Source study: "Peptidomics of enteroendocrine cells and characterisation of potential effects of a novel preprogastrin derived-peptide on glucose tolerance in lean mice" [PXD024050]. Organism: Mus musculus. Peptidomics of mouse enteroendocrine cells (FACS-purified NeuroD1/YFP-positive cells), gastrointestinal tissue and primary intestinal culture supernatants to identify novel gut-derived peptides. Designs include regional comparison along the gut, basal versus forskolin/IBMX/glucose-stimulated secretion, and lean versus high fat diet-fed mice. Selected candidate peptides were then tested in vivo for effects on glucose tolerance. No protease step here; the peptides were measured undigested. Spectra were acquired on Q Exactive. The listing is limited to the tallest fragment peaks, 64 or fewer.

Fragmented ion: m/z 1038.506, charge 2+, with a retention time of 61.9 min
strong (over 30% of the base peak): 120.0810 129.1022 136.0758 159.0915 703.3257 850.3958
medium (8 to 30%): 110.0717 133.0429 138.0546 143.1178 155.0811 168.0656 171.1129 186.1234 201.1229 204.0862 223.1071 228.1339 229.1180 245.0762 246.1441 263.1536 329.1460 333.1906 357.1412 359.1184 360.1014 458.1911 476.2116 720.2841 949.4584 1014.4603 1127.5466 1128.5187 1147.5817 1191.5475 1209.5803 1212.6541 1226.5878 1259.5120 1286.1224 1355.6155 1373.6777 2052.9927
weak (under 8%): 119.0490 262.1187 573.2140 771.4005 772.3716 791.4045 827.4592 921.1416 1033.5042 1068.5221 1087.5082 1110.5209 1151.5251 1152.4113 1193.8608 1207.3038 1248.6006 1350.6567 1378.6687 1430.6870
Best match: LGSQQGSNGGQIVFGGVDENL
Probability correct: 90%
Not ruled out: -
Modified residues: none
Molecular formula: C87H138N26O33
Monoisotopic mass: 2074.9920 Da
Matched intensity: 36%
Bonds covered: 7 of 20
Protein match: Gastricsin (Pgc, Q9D7R7)
Protein positions: 217-237
Precursor neutral mass: 2074.997 Da
Order not fixed by the main ion series: L1-G2, S3-Q11, G16-E19, N20-L21
Peak labels: 120.0810 Imm-F | 143.1178 a2+ | 171.1129 b2+ | 228.1339 y2-H2O+ | 229.1180 y2-NH3+ | 246.1441 y2+ | 262.1187 internal-FGG | 329.1460 internal-GGVD | 359.1184 internal-DEN | 458.1911 internal-VDEN | 703.3257 y7+ | 850.3958 y8+ | 949.4584 y9+ | 1014.4603 b11+ | 1110.5209 b12-NH3+ | 1127.5466 b12+ | 1209.5803 b13-NH3+ | 1373.6777 b14+ | 1430.6870 b15+